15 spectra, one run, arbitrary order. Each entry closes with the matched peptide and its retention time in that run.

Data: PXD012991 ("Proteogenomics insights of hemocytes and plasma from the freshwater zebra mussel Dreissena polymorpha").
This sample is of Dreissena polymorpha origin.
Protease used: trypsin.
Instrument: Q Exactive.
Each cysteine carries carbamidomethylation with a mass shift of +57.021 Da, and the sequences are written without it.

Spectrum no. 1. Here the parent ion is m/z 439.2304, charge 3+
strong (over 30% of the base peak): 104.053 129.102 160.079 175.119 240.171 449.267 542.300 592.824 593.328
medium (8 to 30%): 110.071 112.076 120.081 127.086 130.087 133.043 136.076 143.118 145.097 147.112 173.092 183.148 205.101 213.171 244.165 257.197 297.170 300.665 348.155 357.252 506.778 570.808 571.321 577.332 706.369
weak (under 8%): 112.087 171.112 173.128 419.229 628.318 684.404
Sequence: MTADGRLPVAER (prob. 99%)
Explained peaks:
104.053 → imm(M)
112.087 → imm(R-NH3)
175.119 → y1
205.101 → a2
449.267 → y8^2+
506.778 → y9^2+
542.300 → y10^2+
571.321 → y5
592.824 → y11^2+
593.328 → y11^2+ isotope
684.404 → y6
RT: 32.8 min

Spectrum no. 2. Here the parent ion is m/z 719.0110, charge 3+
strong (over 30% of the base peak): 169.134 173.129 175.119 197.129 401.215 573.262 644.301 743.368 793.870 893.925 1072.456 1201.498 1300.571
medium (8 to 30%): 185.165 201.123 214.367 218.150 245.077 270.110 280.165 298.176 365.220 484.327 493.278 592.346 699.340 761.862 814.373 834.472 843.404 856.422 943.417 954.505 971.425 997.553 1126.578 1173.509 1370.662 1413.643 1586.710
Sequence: GDPVTVSEDEEYNKVQFAK (prob. 99%)
Explained peaks:
201.123 → y2-NH3
218.150 → y2
270.110 → b3
280.165 → int. PVT-H2O
298.176 → int. PVT
365.220 → y3
493.278 → y4
592.346 → y5
793.870 → y13^2+
834.472 → y7
843.404 → y14^2+
893.925 → y15^2+
997.553 → y8
1126.578 → y9
1370.662 → y11
1586.710 → y13
RT: 49.3 min

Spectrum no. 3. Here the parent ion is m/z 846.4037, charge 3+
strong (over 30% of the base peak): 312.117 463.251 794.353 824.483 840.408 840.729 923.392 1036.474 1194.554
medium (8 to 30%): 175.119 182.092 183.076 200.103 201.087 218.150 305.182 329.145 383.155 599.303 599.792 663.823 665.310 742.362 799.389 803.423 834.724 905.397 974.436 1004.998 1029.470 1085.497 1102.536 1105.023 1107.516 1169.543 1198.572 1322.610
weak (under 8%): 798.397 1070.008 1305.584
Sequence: QAEAESSRDKLQSALEESDSASAK (prob. 99%)
Explained peaks:
182.092 → b2-H2O
183.076 → b2-NH3
200.103 → b2
201.087 → int. AE
218.150 → y2
305.182 → y3
312.117 → b3-NH3
329.145 → b3
383.155 → b4-NH3
463.251 → y5
599.303 → b11-H2O^2+
599.792 → b11-NH3^2+
663.823 → b12-NH3^2+
665.310 → y7
742.362 → b14-H2O^2+
794.353 → y8
799.389 → b15-NH3^2+
840.408 → precursor-H2O^3+
840.729 → precursor-NH3^3+
905.397 → y9-H2O
923.392 → y9
1004.998 → y19^2+
1029.470 → b19-NH3^2+
1036.474 → y10
1085.497 → b10-NH3
1105.023 → y21^2+
1107.516 → y11
1169.543 → y22^2+
1194.554 → y12
1198.572 → b11-NH3
1305.584 → y13-NH3
1322.610 → y13
RT: 38.3 min

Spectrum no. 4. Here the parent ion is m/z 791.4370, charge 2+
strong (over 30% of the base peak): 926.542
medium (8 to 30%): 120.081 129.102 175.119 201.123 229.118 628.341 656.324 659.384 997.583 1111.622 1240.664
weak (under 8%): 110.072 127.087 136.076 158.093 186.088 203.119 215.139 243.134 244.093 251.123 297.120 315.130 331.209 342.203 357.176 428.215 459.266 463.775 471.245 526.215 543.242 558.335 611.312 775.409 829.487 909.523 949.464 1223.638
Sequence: DLIENAPGLTVQGVR (prob. 99%)
Explained peaks:
158.093 → y1-NH3
175.119 → y1
186.088 → int. NA
201.123 → a2
215.139 → int. LT
229.118 → b2
243.134 → int. IE
244.093 → int. EN
297.120 → int. ENA-H2O
315.130 → int. ENA
331.209 → y3
342.203 → b3
357.176 → int. IEN
428.215 → int. IENA
459.266 → y4
463.775 → y9^2+
471.245 → b4
558.335 → y5
656.324 → b6
659.384 → y6
829.487 → y8
909.523 → y9-NH3
926.542 → y9
997.583 → y10
1111.622 → y11
1223.638 → y12-NH3
1240.664 → y12
RT: 68.2 min

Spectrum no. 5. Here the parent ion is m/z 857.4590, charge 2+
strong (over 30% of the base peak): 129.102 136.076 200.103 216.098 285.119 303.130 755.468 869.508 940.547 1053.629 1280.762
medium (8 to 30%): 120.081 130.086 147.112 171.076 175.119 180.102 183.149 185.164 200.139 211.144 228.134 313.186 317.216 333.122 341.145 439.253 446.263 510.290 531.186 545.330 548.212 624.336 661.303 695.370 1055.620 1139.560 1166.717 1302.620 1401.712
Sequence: TNSMNILANPIVEAVK (prob. 90%)
Explained peaks:
129.102 → y1-H2O
130.086 → y1-NH3
147.112 → y1
183.149 → int. PI-CO
200.139 → int. NI-CO
211.144 → int. PI
216.098 → b2
228.134 → int. NI
285.119 → b3-H2O
303.130 → b3
317.216 → y3
333.122 → int. NSM
439.253 → int. PIVE
446.263 → y4
510.290 → int. PIVEA
531.186 → b5-NH3
545.330 → y5
548.212 → b5
661.303 → b6
755.468 → y7
869.508 → y8
940.547 → y9
1053.629 → y10
1166.717 → y11
1280.762 → y12
RT: 77.4 min

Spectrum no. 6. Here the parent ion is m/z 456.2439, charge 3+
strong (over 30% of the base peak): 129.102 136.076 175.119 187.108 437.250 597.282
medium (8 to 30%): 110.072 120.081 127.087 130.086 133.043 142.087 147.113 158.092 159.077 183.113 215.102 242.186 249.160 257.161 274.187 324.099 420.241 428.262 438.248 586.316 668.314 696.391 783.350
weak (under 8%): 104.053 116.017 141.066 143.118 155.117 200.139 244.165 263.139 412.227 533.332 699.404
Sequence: IKLGTADACYVR (prob. 98%)
Explained peaks:
133.043 → imm(C(cam))
136.076 → imm(Y)
141.066 → int. GT-H2O
158.092 → y1-NH3
159.077 → int. GT
175.119 → y1
242.186 → b2
257.161 → y2-NH3
263.139 → int. YV
274.187 → y2
324.099 → int. CY
437.250 → y3
597.282 → y4
668.314 → y5
699.404 → b7
783.350 → y6
RT: 39.1 min

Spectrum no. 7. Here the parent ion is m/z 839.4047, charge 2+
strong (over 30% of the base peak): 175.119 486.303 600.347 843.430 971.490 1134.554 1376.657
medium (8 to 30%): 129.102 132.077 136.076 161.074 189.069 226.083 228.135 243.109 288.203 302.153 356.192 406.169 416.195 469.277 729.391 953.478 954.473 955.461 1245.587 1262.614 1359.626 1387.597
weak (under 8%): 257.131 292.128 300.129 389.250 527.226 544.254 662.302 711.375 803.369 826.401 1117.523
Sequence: GMINQYQNENPTLR (prob. 99%)
Explained peaks:
136.076 → imm(Y)
161.074 → a2
175.119 → y1
189.069 → b2
228.135 → int. IN
243.109 → int. NQ
288.203 → y2
292.128 → int. QY
302.153 → b3
356.192 → int. INQ
389.250 → y3
406.169 → int. NQY
416.195 → b4
469.277 → y4-NH3
486.303 → y4
527.226 → b5-NH3
544.254 → b5
600.347 → y5
711.375 → y6-H2O
729.391 → y6
826.401 → y7-NH3
843.430 → y7
953.478 → y8-H2O
971.490 → y8
1117.523 → y9-NH3
1134.554 → y9
1245.587 → y10-NH3
1262.614 → y10
1359.626 → y11-NH3
1376.657 → y11
RT: 46.1 min

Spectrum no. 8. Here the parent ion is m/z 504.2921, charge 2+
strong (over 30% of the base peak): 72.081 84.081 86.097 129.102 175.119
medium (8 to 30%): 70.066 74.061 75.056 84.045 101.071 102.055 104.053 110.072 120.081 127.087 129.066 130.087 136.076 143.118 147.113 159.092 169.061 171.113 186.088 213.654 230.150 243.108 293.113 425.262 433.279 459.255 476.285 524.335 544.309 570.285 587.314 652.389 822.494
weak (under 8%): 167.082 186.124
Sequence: GQGIQVHLR (prob. 99%)
Explained peaks:
72.081 → imm(V)
84.045 → imm(Q-NH3)
86.097 → imm(L/I)
101.071 → imm(Q)
110.072 → imm(H)
169.061 → b2-NH3
175.119 → y1
186.088 → b2
243.108 → b3
425.262 → y3
524.335 → y4
652.389 → y5
822.494 → y7
RT: 30.4 min

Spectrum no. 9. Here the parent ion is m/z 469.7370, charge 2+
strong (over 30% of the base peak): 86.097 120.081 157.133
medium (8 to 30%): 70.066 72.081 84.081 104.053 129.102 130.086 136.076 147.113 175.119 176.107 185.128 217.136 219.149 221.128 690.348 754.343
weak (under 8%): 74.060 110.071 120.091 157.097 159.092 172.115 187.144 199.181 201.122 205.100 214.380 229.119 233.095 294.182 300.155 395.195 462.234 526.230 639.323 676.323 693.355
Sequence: ALDLMTM[Oxidation]K (prob. 85%); alternatively ALDLM[Oxidation]TMK (prob. 15%)
The site of the modification is ambiguous.
Explained peaks (best match):
74.060 → imm(T)
84.081 → imm(K-NH3)
86.097 → imm(L/I)
104.053 → imm(M)
129.102 → y1-H2O
130.086 → y1-NH3
147.113 → y1
157.133 → a2
185.128 → b2
201.122 → int. LD-CO
205.100 → int. MT-CO
229.119 → int. LD
233.095 → int. MT
300.155 → b3
395.195 → y3
462.234 → y4-CH4SO
526.230 → y4
639.323 → y5
690.348 → y6-CH4SO
754.343 → y6
RT: 44.3 min

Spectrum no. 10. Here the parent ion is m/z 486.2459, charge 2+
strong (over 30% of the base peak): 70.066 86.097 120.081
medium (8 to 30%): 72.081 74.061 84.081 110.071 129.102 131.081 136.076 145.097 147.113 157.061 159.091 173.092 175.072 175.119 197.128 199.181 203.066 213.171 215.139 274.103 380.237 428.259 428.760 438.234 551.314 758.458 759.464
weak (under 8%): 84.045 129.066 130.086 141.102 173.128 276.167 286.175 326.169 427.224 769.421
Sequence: SDAFIGSFK (prob. 99%)
Explained peaks:
84.081 → imm(K-NH3)
86.097 → imm(L/I)
120.081 → imm(F)
129.102 → y1-H2O
130.086 → y1-NH3
147.113 → y1
175.072 → a2
203.066 → b2
274.103 → b3
438.234 → y4
551.314 → y5
769.421 → y7
RT: 54.1 min

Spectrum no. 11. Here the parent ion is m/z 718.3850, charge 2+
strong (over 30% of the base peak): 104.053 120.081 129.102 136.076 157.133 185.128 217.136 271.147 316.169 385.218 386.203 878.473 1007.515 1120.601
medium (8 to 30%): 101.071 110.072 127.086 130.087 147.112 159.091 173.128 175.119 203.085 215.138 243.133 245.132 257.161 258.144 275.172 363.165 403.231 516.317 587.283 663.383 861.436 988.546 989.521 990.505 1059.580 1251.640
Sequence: IAMLESQFLQQK (prob. 99%)
Explained peaks:
101.071 → imm(Q)
104.053 → imm(M)
120.081 → imm(F)
129.102 → y1-H2O
130.087 → y1-NH3
147.112 → y1
157.133 → a2
185.128 → b2
203.085 → int. AM
215.138 → int. LE-CO
217.136 → int. ML-CO
243.133 → int. LE
245.132 → int. ML
257.161 → y2-H2O
258.144 → y2-NH3
275.172 → y2
316.169 → b3
363.165 → int. SQF
385.218 → y3-H2O
386.203 → y3-NH3
403.231 → y3
516.317 → y4
663.383 → y5
878.473 → y7
1007.515 → y8
1120.601 → y9
1251.640 → y10
RT: 66.8 min

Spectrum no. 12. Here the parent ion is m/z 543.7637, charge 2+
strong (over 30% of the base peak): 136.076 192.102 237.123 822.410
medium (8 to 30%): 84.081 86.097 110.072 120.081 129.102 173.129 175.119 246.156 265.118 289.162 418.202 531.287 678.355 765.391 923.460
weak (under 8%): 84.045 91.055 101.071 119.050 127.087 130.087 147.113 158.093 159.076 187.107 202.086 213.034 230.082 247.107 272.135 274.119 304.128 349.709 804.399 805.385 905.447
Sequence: YTGSFIENR (prob. 99%)
Explained peaks:
84.045 → imm(E-H2O)
86.097 → imm(L/I)
120.081 → imm(F)
136.076 → imm(Y)
158.093 → y1-NH3
159.076 → int. TG
175.119 → y1
237.123 → a2
247.107 → b2-H2O
265.118 → b2
272.135 → y2-NH3
289.162 → y2
304.128 → b3-H2O
418.202 → y3
531.287 → y4
678.355 → y5
765.391 → y6
804.399 → y7-H2O
805.385 → y7-NH3
822.410 → y7
905.447 → y8-H2O
923.460 → y8
RT: 38.5 min

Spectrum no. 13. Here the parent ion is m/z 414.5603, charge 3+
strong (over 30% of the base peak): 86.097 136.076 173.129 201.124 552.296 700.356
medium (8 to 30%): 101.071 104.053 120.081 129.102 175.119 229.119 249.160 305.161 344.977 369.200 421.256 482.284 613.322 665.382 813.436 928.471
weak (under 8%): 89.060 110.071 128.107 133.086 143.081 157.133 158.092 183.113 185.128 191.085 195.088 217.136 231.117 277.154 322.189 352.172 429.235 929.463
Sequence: TVLDISMLGHR (prob. 99%)
Explained peaks:
86.097 → imm(L/I)
104.053 → imm(M)
110.071 → imm(H)
158.092 → y1-NH3
173.129 → a2
175.119 → y1
183.113 → b2-H2O
195.088 → int. GH
201.124 → b2
229.119 → int. LD
352.172 → y3-NH3
369.200 → y3
429.235 → b4
482.284 → y4
613.322 → y5
700.356 → y6
813.436 → y7
928.471 → y8
RT: 60.5 min

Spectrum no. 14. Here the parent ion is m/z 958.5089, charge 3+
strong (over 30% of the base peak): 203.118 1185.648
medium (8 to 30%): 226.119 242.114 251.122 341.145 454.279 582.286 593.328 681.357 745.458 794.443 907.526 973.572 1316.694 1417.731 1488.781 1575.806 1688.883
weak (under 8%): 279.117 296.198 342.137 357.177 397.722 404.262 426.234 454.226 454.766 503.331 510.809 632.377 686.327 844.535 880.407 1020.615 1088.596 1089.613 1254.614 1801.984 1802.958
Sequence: FMPQDIQVILLSATMPDEVLEVTKR (prob. 99%)
Explained peaks:
226.119 → int. PQ
251.122 → a2
279.117 → b2
341.145 → int. PQD
357.177 → int. QDI
404.262 → y3
503.331 → y4
582.286 → int. PQDIQ
593.328 → y10^2+
632.377 → y5
681.357 → int. PQDIQV
745.458 → y6
844.535 → y7
973.572 → y8
1088.596 → y9
1185.648 → b10
1316.694 → y11
1417.731 → y12
1488.781 → y13
1575.806 → y14
1688.883 → b15
1801.984 → y16
RT: 88.9 min

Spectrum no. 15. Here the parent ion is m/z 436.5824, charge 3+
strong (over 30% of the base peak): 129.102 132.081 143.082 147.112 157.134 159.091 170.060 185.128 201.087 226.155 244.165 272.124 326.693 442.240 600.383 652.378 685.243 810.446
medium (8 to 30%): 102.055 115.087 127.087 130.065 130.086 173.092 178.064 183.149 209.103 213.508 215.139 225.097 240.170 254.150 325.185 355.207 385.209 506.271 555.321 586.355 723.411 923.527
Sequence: IAAEISAPLSHAK (prob. 99%)
Explained peaks:
102.055 → imm(E)
129.102 → y1-H2O
130.086 → y1-NH3
147.112 → y1
157.134 → a2
185.128 → b2
272.124 → int. AAE
326.693 → y6^2+
355.207 → y3
385.209 → b4
442.240 → y4
506.271 → int. PLSHA
555.321 → y5
652.378 → y6
723.411 → y7
810.446 → y8
923.527 → y9
RT: 38.2 min